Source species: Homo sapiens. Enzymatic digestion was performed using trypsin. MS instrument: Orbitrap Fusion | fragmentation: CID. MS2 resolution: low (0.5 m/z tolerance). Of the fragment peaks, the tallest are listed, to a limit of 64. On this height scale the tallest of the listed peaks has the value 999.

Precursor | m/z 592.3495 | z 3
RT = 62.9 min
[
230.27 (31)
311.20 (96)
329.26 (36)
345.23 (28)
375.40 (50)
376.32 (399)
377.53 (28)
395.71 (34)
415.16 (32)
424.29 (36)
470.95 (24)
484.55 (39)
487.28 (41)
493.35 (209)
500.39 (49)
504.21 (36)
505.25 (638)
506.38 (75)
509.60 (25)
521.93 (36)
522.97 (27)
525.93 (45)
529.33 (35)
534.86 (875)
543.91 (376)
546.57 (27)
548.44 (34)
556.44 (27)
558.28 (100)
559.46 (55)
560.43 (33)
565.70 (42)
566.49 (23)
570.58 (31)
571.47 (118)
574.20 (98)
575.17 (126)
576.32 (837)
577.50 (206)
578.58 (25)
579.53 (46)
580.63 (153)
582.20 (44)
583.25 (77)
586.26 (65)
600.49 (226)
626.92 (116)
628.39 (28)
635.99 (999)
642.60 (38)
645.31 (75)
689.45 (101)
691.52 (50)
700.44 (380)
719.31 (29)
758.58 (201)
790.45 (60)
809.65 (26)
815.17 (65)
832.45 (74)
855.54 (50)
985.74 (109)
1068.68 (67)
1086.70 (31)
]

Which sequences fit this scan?
(+229.16)-AGGTEIGK(+42.01)TLAEK(+229.16) 0.99

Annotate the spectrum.
y4++ 345.23
y1 376.32
y5++ 395.71
y2-H2O 487.28
b8++ 493.35
y2 505.25
y2 M+1 506.38
b9-H2O++ 534.86
b9++ 543.91
y3-H2O 558.28
y3 576.32
y3 M+1 577.50
b10++ 600.49
b11-H2O++ 626.92
b11++ 635.99
b5 645.31
y4 689.45
b12++ 700.44
b6 758.58
y5 790.45
b8 985.74
b9 1086.70

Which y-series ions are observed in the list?
y1, y2, y3, y4 and y5.

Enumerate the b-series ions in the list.
b5, b6, b8, b9, b10, b11 and b12.

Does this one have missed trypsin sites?
There are none.

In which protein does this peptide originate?
Zinc finger Ran-binding domain-containing protein 2 (ZRANB2, O95218), residues 47 to 59.